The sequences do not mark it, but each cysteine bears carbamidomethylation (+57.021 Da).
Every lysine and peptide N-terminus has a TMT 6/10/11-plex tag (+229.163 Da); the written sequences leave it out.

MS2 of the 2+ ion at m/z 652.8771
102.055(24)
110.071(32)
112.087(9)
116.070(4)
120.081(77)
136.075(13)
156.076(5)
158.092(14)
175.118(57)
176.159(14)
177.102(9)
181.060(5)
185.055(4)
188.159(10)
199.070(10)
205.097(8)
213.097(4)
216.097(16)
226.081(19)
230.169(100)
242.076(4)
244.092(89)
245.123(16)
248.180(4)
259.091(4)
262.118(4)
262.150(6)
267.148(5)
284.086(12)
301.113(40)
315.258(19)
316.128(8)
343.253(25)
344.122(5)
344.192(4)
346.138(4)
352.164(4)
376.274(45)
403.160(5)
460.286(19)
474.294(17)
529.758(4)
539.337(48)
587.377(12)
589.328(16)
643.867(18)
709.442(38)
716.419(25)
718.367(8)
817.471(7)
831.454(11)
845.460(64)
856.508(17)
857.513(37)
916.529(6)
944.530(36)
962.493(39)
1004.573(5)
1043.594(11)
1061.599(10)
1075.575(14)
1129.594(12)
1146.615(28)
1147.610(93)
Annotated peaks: y1 = 175.118, y2 = 262.150, y4 = 460.286, y5 = 589.328, y6 = 718.367, y7 = 831.454, y8 = 962.493, b1 = 343.253, b2 = 474.294, b3 = 587.377, b4 = 716.419, b5 = 845.460, b6 = 944.530, b7 = 1043.594, y1-NH3 = 158.092, y2-NH3 = 245.123, y3-NH3 = 344.192, a1 = 315.258, a5 = 817.471, a6 = 916.529, parent-H2O++ = 643.867, immonium E = 102.055, immonium R-NH3 = 112.087, tag ion = 230.169
Possible sequences:
1. LMLEEVVSR, 99%
Modified residues: only the fixed ones
Elemental formula: C54[13C]4H102N13[15N]O17S
Monoisotopic mass: 1303.7373 Da
Bonds covered: 8 of 8
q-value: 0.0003
Residues the ladder does not order: none

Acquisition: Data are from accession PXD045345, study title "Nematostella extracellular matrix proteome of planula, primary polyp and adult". The sample was obtained from Nematostella vectensis. Conditions of this sample: material: decellularized mesoglea (extracellular matrix). Proteins were subjected to digestion with trypsin. The measurements were made on Q Exactive.